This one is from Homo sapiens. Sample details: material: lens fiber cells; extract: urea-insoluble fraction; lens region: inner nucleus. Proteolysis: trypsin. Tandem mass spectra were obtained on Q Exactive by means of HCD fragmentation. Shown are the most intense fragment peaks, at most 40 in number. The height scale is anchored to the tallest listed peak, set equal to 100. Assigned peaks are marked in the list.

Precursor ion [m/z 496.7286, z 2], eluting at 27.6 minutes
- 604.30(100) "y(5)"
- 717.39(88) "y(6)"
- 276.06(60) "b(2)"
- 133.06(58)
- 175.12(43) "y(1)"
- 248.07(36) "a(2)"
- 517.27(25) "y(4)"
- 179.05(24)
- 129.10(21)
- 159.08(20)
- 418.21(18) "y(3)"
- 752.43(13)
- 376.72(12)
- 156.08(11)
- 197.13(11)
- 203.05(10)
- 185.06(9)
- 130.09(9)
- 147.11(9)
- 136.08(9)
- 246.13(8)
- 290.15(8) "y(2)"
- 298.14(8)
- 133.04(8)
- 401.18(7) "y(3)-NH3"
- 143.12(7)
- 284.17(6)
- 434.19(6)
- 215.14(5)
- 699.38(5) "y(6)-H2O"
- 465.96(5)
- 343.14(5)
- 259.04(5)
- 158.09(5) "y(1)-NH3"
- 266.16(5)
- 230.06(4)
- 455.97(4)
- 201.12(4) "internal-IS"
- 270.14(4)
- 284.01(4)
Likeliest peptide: DC[Carbamidomethyl]ISVQDR - near certain, 99%
Mods: carbamidomethylation on C2
Formula: C38H65N13O16S
Monoisotopic mass: 991.4393 Da
Mass error: +3.4 ppm
Matched intensity: 57%
Bonds covered: 6 of 7
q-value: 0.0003
Protein's organism: Homo sapiens
Observed mass: 991.443 Da
Termini: one end was not made by the enzyme
Stretches of unproven order: D1-C2